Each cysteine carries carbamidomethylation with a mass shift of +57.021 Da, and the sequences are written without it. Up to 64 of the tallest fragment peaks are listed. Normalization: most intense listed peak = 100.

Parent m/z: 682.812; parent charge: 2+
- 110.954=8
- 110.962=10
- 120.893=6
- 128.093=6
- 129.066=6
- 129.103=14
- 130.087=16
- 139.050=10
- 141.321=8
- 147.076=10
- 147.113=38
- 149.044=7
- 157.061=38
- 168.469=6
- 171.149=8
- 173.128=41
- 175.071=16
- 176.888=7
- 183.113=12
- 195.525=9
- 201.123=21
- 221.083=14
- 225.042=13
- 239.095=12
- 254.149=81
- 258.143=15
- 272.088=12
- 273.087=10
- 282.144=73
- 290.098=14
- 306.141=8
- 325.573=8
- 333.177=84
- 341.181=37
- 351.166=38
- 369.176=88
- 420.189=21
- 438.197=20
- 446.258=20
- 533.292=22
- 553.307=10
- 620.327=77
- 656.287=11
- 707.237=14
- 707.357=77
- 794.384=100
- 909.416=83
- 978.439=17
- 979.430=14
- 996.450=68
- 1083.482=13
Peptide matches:
1. (-17.03)-QGLSSDSSSSLGEK: 0.99
Matched intensity: 84% | Organism: Homo sapiens | Precursor neutral mass: 1363.609 Da | Stretches of unproven order: Q1-L3, G12-E13
Fragment matches: y(1)-H2O = 129.103, y(1)-NH3 = 130.087, SS-CO internal = 147.076, y(1) = 147.113, SS-H2O internal = 157.061, LS-CO internal = 173.128, SS internal = 175.071, LS-H2O internal = 183.113, LS internal = 201.123, a(3) = 254.149, y(2)-H2O = 258.143, SSD-H2O internal = 272.088, b(3) = 282.144, SSD internal = 290.098, y(3) = 333.177, a(4) = 341.181, b(4)-H2O = 351.166, b(4) = 369.176, b(5)-H2O = 438.197, y(4) = 446.258, y(5) = 533.292, y(6) = 620.327, y(7) = 707.357, y(8) = 794.384, y(9) = 909.416, y(10)-H2O = 978.439, y(10)-NH3 = 979.430, y(10) = 996.450, y(11) = 1083.482

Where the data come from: The sample derives from Homo sapiens. Fragmented by HCD.